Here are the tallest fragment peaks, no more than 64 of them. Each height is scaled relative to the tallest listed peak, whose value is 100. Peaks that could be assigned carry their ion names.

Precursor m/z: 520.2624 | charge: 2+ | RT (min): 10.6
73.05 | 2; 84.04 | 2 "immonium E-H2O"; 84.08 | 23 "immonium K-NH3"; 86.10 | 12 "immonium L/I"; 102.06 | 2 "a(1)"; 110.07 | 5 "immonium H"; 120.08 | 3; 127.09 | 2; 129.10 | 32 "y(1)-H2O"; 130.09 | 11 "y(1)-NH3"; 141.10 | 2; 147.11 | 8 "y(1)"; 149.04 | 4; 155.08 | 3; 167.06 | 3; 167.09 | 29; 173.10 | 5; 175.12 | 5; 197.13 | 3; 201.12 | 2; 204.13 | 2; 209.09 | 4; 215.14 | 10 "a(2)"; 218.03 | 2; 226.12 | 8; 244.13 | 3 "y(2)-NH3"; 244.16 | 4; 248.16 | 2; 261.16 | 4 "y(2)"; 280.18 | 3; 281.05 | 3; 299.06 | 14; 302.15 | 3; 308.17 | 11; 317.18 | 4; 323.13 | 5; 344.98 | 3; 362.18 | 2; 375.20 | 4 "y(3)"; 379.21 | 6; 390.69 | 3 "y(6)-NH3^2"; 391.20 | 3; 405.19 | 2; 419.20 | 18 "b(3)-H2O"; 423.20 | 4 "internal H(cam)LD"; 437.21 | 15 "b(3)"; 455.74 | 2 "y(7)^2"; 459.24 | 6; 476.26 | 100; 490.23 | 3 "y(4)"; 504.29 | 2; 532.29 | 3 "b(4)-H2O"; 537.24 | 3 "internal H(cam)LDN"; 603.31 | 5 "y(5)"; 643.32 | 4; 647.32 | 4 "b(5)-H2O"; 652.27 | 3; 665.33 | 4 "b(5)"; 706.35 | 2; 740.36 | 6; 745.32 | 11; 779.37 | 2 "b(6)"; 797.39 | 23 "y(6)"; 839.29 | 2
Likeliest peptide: ELH(cam)LDNNK
Match confidence: 0.70
Next best: other (0.30)
Measured neutral mass: 1038.510 Da

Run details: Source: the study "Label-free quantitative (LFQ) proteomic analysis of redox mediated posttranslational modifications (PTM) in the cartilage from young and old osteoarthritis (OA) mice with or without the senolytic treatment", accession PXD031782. Sample species: Mus musculus. The study asks whether intra-articular senolytic treatment (UBX0101, a p53/MDM2 interaction inhibitor) changes oxidative post-translational modifications (advanced glycation and lipoxidation end products) and protein abundance in knee joint cartilage of young and aged mice with surgically induced osteoarthritis. Young (10 week) and aged (19 month) male mice received anterior cruciate ligament transection and then vehicle or UBX0101 injections, and cartilage proteins were analysed by label-free proteomics. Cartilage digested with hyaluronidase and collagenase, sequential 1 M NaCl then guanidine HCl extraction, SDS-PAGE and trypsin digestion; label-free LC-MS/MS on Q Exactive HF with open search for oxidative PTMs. Sample details: strain: C57BL/6; material: knee joint cartilage; health: osteoarthritis (anterior cruciate ligament transection). The digestion used trypsin. Data were collected on Q Exactive HF.